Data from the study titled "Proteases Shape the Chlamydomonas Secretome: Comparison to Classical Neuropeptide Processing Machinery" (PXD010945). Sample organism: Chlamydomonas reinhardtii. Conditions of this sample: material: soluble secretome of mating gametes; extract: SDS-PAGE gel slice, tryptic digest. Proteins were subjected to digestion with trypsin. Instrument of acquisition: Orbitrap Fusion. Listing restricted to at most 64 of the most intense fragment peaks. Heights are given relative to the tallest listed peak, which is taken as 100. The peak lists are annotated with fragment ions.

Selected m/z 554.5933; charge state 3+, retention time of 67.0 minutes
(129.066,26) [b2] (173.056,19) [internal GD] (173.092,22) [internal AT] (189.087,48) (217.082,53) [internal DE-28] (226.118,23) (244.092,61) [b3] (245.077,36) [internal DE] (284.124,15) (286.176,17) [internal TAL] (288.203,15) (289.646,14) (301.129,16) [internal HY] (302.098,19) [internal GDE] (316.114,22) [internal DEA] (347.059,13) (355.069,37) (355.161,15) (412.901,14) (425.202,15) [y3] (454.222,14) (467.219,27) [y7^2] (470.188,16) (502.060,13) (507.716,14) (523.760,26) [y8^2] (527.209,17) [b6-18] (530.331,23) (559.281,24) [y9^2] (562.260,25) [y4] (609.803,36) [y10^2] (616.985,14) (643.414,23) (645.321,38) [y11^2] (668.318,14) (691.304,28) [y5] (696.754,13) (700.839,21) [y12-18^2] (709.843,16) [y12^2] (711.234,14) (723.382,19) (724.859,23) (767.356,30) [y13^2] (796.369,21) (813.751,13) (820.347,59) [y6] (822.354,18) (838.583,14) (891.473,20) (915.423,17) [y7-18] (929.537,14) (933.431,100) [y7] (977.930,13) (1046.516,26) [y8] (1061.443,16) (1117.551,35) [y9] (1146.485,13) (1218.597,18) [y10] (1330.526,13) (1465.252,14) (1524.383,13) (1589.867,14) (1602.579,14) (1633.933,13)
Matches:
  AGDEATALIEEHYDK | 0.99
Mods: none
Formula: C71H108N18O28
Monoisotopic mass: 1660.7580 Da
Precursor mass error: +0.0 ppm
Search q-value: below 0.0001
Organism: Chlamydomonas reinhardtii
Neutral mass: 1660.758 Da